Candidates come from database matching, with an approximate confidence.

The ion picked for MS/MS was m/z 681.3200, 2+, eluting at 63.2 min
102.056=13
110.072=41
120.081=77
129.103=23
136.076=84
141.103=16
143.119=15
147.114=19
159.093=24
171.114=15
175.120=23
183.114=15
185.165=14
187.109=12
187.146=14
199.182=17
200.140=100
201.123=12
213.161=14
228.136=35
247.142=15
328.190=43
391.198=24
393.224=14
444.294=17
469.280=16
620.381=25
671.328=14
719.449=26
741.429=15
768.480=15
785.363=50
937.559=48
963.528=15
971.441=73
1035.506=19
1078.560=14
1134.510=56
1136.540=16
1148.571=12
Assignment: NLYWNYDAFR (confident)
Molecular formula: C65H84N16O17
Precursor error: +4.0 ppm
Explained intensity: 52%
Backbone bonds with an ion: 6 of 9
Source protein: Glutathione S-transferase omega-like 2 (ECM4, P36156)
Species: Saccharomyces cerevisiae
Precursor neutral mass: 1360.625 Da
Residues whose order the peaks leave open: N1-L2, Y6-D7, A8-F9
Fragment assignments:
175.12	y(1)
393.22	y(3)
671.33	y(5)
785.36	y(6)
971.44	y(7)
1134.51	y(8)
228.14	b(2)
391.20	b(3)
200.14	a(2)
120.08	immonium F
136.08	immonium Y
159.09	immonium W

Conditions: organism=Saccharomyces cerevisiae. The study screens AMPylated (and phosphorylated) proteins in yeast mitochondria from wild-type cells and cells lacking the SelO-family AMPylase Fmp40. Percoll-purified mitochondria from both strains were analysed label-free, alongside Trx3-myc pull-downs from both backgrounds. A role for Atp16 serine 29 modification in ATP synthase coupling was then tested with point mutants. Recorded for this sample: material: mitochondria; genotype: fmp40 deletion; method: Orbitrap Exploris 480, DDA positive mode. Peptides were generated by digestion with trypsin. The method of fragmentation was HCD.